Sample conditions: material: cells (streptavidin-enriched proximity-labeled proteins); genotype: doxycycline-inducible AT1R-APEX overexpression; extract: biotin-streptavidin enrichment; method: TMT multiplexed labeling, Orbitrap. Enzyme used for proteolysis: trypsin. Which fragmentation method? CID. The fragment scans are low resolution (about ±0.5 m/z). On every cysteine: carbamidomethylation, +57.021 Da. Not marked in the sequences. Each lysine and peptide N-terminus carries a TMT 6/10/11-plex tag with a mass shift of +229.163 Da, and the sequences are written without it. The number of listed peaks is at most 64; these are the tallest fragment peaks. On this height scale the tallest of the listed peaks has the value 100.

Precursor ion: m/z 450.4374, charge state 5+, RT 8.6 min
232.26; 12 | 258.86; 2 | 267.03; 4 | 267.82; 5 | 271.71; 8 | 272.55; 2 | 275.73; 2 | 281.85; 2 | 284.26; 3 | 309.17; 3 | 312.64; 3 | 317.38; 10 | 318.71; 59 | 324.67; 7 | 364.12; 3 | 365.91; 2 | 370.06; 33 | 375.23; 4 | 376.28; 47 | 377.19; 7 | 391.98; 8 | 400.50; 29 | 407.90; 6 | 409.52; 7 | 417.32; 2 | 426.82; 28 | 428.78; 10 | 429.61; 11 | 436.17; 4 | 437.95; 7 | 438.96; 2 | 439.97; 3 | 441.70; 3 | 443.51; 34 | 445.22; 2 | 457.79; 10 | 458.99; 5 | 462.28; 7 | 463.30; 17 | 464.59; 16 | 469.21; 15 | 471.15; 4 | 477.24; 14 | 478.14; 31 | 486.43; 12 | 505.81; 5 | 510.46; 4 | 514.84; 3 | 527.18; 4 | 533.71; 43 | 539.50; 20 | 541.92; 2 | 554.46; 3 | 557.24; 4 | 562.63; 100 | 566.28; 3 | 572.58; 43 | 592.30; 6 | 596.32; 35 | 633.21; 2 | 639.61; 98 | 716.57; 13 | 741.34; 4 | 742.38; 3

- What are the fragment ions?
  376.28 y1; 463.30 y2; 232.26 y2++; 486.43 y8++; 514.84 y9++; 464.59 y13+++; 539.50 y15+++; 633.21 b4; 317.38 b4++; 562.63 b9++; 639.61 b11++; 716.57 b13++; 377.19 y1 isotope

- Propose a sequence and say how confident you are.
  ATCAPQHGAPGPGPADASK, very strong

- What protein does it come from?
  Filamin-A (FLNA, P21333), residues 2541 to 2559.

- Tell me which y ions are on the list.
  y1, y2, y8, y9, y13 and y15.

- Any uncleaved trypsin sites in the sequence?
  Missed sites: 0.

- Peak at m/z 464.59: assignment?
  m/z 464.59 is assigned as y13+++, that is, the last 13 residues (HGAPGPGPADASK), charge 3+.